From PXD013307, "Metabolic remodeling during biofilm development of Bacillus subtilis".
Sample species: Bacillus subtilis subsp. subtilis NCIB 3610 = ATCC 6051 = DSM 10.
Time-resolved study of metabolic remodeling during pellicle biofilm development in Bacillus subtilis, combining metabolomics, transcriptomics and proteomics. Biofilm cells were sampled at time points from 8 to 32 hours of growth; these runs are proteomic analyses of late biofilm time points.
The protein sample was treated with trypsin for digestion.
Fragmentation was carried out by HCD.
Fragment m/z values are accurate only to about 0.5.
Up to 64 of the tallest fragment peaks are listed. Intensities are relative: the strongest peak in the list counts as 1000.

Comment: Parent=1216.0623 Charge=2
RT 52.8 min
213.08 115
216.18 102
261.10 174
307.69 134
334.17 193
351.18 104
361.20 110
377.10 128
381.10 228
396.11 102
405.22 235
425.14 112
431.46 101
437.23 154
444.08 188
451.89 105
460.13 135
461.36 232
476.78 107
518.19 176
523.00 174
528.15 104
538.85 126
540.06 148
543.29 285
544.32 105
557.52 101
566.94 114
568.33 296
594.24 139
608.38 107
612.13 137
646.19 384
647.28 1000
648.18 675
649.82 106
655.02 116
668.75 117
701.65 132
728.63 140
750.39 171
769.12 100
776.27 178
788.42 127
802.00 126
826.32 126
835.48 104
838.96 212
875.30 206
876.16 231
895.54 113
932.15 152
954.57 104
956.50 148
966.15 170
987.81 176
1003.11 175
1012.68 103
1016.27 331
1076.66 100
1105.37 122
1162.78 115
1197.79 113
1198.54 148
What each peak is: 381.10 -> y3 +YAK | 750.39 -> y7 | 1016.27 -> y9 +HE | 876.16 -> y15²⁺ | 334.17 -> b3 +MSD | 405.22 -> b4 +A | 568.33 -> b5 +Y | 377.10 -> a4
Top hit: MSDAYIEESFLEHELANAYAK (confidence 90%)
PTMs: none
Monoisotopic mass: 2430.1049 Da
Cleavages seen: 7 of 20
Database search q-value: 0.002
Taxon: Bacillus subtilis
Observed mass: 2430.110 Da
Stretches of unproven order: M1-D3, E7-E12, H13-E14, L15-A18, Y19-K21